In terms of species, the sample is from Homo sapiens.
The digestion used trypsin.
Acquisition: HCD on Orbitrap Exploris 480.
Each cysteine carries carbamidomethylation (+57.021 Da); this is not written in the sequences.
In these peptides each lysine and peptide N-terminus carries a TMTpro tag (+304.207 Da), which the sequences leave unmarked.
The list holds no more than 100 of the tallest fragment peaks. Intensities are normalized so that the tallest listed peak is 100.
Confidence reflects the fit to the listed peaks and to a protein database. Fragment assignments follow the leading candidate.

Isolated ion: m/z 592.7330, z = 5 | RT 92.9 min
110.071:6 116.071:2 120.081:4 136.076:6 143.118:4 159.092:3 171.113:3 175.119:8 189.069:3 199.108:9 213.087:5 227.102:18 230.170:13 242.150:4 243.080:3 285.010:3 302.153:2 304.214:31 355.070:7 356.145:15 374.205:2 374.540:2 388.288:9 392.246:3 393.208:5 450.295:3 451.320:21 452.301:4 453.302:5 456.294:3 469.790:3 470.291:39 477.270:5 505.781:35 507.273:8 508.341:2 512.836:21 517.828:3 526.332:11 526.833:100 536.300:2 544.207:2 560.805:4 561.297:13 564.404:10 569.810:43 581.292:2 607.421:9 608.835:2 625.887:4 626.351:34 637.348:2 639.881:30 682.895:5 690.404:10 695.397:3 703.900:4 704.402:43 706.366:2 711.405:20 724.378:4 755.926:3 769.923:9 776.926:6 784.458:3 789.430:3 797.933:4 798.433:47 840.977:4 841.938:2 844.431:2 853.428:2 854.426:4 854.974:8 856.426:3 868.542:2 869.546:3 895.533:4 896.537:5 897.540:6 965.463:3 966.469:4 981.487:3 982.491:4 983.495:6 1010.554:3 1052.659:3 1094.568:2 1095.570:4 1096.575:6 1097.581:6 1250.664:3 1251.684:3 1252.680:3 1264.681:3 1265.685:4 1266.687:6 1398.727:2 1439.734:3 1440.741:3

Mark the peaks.
  175.119 y1
  607.421 y2
  304.214 y2 2+
  477.270 y6 2+
  1010.554 y7
  505.781 y7 2+
  569.810 y8 2+
  626.351 y9 2+
  682.895 y10 2+
  711.405 y11 2+
  776.926 y12 2+
  561.297 y13 3+
  392.246 b1
  507.273 b2
  470.291 b3 2+
  1052.659 b4
  526.833 b4 2+
  639.881 b6 2+
  704.402 b7 2+
  769.923 b8 2+
  798.433 b9 2+
  854.974 b10 2+
  560.805 y8-H2O 2+
  517.828 b4-H2O 2+
  695.397 b7-H2O 2+
  789.430 b9-H2O 2+
  143.118 internal GL-CO
  171.113 internal GL
  189.069 internal MG
  199.108 internal PE-CO
  227.102 internal PE
  242.150 internal LQ
  302.153 internal MGL
  356.145 internal PEE
  544.207 internal PEEMG

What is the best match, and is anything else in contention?
SDKLPEEMGLLQGSSGDKR (0.99)

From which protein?
Cell surface glycoprotein MUC18 (MCAM, P43121), residues 614 to 632.

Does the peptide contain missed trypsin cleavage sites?
2; cleavage was missed after K3 and K18.

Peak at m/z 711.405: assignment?
m/z 711.405 = y11 2+; the last 11 residues (GLLQGSSGDKR), charge 2+.

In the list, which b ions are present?
b1, b2, b3, b4, b6, b7, b8, b9 and b10.